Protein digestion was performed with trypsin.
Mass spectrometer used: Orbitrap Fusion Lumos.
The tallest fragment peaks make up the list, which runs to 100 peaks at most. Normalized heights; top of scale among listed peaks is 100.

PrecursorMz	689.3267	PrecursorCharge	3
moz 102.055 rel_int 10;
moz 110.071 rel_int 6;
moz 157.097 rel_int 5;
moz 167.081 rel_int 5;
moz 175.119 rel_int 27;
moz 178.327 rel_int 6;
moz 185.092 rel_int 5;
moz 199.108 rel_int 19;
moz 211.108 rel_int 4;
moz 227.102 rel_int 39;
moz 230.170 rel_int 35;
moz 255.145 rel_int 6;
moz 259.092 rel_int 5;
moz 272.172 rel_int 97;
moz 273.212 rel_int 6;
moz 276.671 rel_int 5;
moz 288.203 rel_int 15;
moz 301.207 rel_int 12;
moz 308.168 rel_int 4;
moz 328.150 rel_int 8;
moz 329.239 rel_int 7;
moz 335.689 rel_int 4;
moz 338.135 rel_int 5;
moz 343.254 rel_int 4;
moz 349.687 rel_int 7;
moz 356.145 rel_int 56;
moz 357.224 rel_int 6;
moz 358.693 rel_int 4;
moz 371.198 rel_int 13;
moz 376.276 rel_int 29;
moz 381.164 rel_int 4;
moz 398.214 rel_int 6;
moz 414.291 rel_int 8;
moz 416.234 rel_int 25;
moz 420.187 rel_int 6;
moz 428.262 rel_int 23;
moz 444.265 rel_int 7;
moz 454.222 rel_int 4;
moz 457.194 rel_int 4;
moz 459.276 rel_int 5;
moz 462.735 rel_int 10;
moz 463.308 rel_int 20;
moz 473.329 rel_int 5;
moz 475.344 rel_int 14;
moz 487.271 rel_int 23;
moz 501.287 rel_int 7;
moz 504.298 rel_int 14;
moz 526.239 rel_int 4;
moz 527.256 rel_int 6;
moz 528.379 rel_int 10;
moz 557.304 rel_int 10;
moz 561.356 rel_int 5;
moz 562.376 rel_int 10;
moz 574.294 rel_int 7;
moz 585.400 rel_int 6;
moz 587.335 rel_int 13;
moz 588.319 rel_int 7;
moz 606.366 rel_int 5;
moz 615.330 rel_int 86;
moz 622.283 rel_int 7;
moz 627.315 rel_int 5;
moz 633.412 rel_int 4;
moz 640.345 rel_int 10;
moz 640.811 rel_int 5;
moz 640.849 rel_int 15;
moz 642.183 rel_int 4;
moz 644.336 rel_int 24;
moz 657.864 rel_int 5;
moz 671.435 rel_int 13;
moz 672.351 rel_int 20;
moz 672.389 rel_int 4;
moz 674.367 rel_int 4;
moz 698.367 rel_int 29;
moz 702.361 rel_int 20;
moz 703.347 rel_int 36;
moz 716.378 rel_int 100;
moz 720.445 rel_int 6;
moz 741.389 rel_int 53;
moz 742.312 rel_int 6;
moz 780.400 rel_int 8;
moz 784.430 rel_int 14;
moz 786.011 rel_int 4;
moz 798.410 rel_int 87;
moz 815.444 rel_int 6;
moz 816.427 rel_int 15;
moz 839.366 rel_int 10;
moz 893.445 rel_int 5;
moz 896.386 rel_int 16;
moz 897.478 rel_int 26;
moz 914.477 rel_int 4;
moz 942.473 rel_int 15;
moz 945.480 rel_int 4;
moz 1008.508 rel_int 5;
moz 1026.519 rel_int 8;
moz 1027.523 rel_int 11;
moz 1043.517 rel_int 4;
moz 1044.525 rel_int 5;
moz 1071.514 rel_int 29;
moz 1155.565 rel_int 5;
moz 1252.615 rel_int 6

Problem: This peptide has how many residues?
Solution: Length: 17 residues.

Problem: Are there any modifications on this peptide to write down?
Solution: Yes. To be listed: a TMT 6/10/11-plex tag on the N-terminus and phosphorylation on S15.

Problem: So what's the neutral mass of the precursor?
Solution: The expression (m/z − 1.00728) × 3 evaluates to 2064.958 Da.

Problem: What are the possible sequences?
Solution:
#1 (tmt)-ADAQTPEEVGPSEAS(ph)LR	firm, 99%

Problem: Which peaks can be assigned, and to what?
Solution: Imm-E (102.055), int. VG (157.097), int. PS-H2O (167.081), y1 (175.119), int. PS (185.092), int. TP (199.108), int. PE (227.102), intact tag (230.170), int. EE (259.092), a1 (273.212), y2 (288.203), b1 (301.207), int. TPE (328.150), int. PEE-H2O (338.135), int. PEE (356.145), y3-H3PO4 (357.224), y7-H3PO4^2+ (371.198), b2 (416.234), y7^2+ (420.187), y4-H3PO4 (428.262), int. TPEE (457.194), a3 (459.276), b3 (487.271), y4 (526.239), y5-H3PO4 (557.304), a4 (587.335), b4 (615.330), y6-H3PO4 (644.336), b5-H2O (698.367), b5 (716.378), y7-H3PO4 (741.389), y6 (742.312), y8-H3PO4 (798.410), y7 (839.366), y8 (896.386), y9-H3PO4 (897.478), a7 (914.477), b7 (942.473), y10-H3PO4 (1026.519), a8 (1043.517), a8 iso1 (1044.525), b8 (1071.514), y11-H3PO4 (1155.565), y12-H3PO4 (1252.615)